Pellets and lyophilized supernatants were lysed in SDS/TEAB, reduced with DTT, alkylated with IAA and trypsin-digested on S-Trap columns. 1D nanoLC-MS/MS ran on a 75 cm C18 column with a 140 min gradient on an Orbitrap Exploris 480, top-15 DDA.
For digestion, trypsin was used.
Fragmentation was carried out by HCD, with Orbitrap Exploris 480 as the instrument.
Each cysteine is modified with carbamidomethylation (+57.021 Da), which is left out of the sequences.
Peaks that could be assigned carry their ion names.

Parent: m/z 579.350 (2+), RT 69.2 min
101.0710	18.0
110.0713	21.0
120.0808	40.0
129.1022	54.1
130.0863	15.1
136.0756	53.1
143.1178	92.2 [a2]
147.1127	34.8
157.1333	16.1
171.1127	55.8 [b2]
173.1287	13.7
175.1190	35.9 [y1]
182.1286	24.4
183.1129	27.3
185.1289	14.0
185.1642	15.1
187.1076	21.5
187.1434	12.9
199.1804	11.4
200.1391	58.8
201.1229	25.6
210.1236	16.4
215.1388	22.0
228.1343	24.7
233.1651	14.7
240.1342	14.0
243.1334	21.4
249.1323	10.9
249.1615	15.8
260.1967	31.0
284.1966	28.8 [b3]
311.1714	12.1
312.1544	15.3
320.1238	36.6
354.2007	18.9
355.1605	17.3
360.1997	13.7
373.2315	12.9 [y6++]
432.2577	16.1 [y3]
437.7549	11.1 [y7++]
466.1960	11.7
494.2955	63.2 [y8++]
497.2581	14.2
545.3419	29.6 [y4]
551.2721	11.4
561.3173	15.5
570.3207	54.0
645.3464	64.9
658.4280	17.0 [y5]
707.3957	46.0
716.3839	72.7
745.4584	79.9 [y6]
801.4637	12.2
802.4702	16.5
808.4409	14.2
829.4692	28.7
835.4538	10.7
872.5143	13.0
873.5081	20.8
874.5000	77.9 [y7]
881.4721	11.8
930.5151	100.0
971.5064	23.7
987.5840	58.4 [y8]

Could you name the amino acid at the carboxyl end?
Arginine [R].

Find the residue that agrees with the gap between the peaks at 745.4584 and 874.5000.
Here the gap is 129.0416, a match for glutamate (E) with its residue mass of 129.0426.

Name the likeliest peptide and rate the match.
GILESIIKER (0.99)

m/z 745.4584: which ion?
The m/z 745.4584 peak is y6, meaning the last 6 residues (SIIKER), charge 1+.

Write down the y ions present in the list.
y1, y3, y4, y5, y6, y7 and y8.